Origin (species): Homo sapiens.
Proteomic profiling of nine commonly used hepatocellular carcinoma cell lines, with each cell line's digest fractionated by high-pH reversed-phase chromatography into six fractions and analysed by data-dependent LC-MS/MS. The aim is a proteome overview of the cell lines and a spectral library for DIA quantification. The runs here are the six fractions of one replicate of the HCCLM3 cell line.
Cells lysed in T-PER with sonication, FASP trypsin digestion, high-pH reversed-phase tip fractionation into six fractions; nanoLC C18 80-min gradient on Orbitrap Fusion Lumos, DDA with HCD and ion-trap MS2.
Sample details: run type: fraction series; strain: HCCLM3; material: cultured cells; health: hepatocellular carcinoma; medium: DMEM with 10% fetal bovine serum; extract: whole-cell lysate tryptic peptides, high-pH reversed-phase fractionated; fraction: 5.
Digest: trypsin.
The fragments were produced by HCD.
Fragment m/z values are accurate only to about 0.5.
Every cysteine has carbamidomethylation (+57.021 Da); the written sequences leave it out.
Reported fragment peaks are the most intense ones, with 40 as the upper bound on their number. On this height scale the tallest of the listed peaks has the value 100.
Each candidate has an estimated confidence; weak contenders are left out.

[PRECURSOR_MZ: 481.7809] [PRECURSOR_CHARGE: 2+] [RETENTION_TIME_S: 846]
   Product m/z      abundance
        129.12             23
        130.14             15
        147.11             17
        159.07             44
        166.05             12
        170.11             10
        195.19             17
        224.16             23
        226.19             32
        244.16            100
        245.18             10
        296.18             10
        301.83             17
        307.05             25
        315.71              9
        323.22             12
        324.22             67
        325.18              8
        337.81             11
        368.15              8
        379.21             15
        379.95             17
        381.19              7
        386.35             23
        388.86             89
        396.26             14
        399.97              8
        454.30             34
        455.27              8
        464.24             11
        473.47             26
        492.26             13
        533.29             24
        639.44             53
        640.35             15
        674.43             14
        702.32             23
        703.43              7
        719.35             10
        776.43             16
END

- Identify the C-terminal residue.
  Lysine, K.

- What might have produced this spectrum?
  WHGKPLPK, firm

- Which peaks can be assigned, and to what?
  129.12 -> y1-H2O | 147.11 -> y1 | 226.19 -> y2-H2O | 244.16 -> y2 | 296.18 -> a2 | 324.22 -> b2 | 381.19 -> b3 | 388.86 -> y7^2 | 454.30 -> y4 | 455.27 -> y4 isotope | 492.26 -> b4-NH3 | 639.44 -> y6 | 640.35 -> y6 isotope | 702.32 -> b6-NH3 | 703.43 -> b6-NH3 isotope | 719.35 -> b6 | 776.43 -> y7

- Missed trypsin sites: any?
  Zero missed sites.